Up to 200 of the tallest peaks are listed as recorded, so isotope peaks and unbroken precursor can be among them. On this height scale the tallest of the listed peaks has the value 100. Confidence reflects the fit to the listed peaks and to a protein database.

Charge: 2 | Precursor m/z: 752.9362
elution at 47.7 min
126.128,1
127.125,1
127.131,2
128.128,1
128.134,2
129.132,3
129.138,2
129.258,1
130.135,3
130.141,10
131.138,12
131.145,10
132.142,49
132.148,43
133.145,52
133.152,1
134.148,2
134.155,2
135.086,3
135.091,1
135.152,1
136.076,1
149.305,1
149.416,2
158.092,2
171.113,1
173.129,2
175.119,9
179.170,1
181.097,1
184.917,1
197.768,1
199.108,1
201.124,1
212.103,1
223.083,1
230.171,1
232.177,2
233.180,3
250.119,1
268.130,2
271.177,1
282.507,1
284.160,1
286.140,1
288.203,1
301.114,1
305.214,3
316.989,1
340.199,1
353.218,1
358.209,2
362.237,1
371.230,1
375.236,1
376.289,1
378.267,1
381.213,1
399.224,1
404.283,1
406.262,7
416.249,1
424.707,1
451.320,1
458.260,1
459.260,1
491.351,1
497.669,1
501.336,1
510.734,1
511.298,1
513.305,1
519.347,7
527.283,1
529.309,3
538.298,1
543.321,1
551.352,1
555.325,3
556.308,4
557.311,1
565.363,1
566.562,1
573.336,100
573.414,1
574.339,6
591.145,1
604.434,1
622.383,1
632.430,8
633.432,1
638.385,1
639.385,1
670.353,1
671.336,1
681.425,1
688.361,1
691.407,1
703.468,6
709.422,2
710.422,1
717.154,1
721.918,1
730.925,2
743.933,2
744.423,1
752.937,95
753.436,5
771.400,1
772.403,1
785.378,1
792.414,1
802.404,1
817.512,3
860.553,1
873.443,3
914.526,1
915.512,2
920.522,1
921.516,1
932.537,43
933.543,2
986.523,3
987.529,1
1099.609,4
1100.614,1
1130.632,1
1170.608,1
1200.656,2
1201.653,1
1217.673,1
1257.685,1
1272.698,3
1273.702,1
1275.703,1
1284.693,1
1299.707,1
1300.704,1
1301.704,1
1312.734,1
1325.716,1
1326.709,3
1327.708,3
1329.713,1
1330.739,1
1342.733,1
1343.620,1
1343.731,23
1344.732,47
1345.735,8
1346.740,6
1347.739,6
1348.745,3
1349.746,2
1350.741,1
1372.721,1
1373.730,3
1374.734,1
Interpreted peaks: 175.119 [y1]; 288.203 [y2]; 375.236 [y3]; 573.336 [y5]; 688.361 [y6]; 802.404 [y7]; 873.443 [y8]; 986.523 [y9]; 1099.609 [y10]; 406.262 [b1]; 519.347 [b2]; 632.430 [b3]; 703.468 [b4]; 817.512 [b5]; 932.537 [b6]; 1130.632 [b8]; 1217.673 [b9]; 158.092 [y1-NH3]; 271.177 [y2-NH3]; 358.209 [y3-NH3]; 459.260 [y4-NH3]; 555.325 [y5-H2O]; 556.308 [y5-NH3]; 670.353 [y6-H2O]; 671.336 [y6-NH3]; 785.378 [y7-NH3]; 501.336 [b2-H2O]; 914.526 [b6-H2O]; 915.512 [b6-NH3]; 1312.734 [b10-H2O]; 378.267 [a1]; 491.351 [a2]; 604.434 [a3]; 743.933 [parent-H2O^2]; 744.423 [parent-NH3^2]; 752.937 [parent^2]; 171.113 [PT-CO internal]; 173.129 [SL-CO internal]; 181.097 [PT-H2O internal]; 199.108 [PT internal]; 201.124 [SL internal]; 268.130 [PTS-H2O internal]; 286.140 [PTS internal]; 301.114 [AND internal]; 399.224 [PTSL internal]; 305.214 [whole tag]; 126.128 [reporter]; 127.125 [reporter]; 127.131 [reporter]; 128.128 [reporter]; 128.134 [reporter]; 129.132 [reporter]; 129.138 [reporter]; 130.135 [reporter]; 130.141 [reporter]; 131.138 [reporter]; 131.145 [reporter]; 132.142 [reporter]; 132.148 [reporter]; 133.145 [reporter]; 133.152 [reporter]; 134.148 [reporter]; 134.155 [reporter]; 135.152 [reporter]; 557.311 [y5-NH3 isotope]; 574.339 [y5 isotope]; 633.432 [b3 isotope]; 753.436 [parent^2 isotope]; 933.543 [b6 isotope]; 987.529 [y9 isotope]; 1100.614 [y10 isotope]
Possible peptides:
* [TMTpro]-TLLANDPTSLR, probability 99%
PTMs: a TMTpro tag on the N-terminus; Molecular formula: C59[13C]7H114N16[15N]2O21; Error: -0.2 ppm; Backbone bonds with an ion: 9 of 10; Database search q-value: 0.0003; Protein match: Serine/threonine-protein kinase mTOR (Mtor, Q9JLN9); Location: 2207-2217; Species: Mus musculus; Order not shown by the fragments: P7-T8

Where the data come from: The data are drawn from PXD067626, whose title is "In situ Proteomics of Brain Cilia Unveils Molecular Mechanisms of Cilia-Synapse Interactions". The sample was prepared from Mus musculus. Sample details: extract: streptavidin-enriched biotinylated proteins; fraction: fraction 7. Protease: trypsin. These are HCD spectra.